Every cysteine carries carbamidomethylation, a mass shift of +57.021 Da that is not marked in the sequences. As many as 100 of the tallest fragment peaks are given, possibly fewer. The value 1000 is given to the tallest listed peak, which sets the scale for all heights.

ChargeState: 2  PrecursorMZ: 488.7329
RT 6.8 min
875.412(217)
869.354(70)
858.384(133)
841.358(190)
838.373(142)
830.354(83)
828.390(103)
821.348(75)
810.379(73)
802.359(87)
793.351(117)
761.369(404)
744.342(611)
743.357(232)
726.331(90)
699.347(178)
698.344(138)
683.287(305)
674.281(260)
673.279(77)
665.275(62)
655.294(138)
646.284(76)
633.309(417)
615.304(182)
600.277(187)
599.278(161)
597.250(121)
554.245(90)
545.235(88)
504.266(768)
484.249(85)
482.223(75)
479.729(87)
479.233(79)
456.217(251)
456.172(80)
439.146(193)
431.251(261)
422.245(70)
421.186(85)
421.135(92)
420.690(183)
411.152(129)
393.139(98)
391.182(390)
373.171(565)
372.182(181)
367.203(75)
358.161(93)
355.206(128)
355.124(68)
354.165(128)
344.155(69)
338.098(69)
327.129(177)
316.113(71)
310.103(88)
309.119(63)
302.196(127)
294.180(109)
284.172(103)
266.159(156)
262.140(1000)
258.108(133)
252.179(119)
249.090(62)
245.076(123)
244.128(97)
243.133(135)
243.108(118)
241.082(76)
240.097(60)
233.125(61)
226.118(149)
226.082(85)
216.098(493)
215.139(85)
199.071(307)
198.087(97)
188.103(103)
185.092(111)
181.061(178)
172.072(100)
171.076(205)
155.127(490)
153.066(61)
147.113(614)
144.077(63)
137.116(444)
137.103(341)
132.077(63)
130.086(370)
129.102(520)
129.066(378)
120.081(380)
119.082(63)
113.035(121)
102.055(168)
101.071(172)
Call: TNQELEDK
Match confidence: 99%
Precursor mass error: +0.4 ppm | Intensity explained: 51% | Residues the ladder does not order: none
What each peak is: 101.071 = immonium Q, 102.055 = immonium E, 129.102 = y1-H2O, 130.086 = y1-NH3, 147.113 = y1, 188.103 = a2, 198.087 = b2-H2O, 199.071 = b2-NH3, 215.139 = EL-CO internal, 216.098 = b2, 240.097 = QE-H2O internal, 243.108 = NQ internal, 243.133 = EL internal, 244.128 = y2-H2O, 245.076 = ED internal, 258.108 = QE internal, 262.140 = y2, 327.129 = b3-NH3, 344.155 = b3, 358.161 = LED internal, 372.182 = y6-H2O^2, 373.171 = y3-H2O, 391.182 = y3, 456.172 = b4-NH3, 479.729 = parent-H2O^2, 504.266 = y4, 615.304 = y5-H2O, 633.309 = y5, 743.357 = y6-H2O, 744.342 = y6-NH3, 761.369 = y6, 802.359 = a7, 830.354 = b7, 858.384 = y7-NH3, 875.412 = y7

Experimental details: Sample: Homo sapiens. Sample conditions: strain: HEK293; material: cells; extract: total proteome; method: SILAC labelling; fraction: 04. Proteins were proteolysed with trypsin. Ions fragmented via HCD.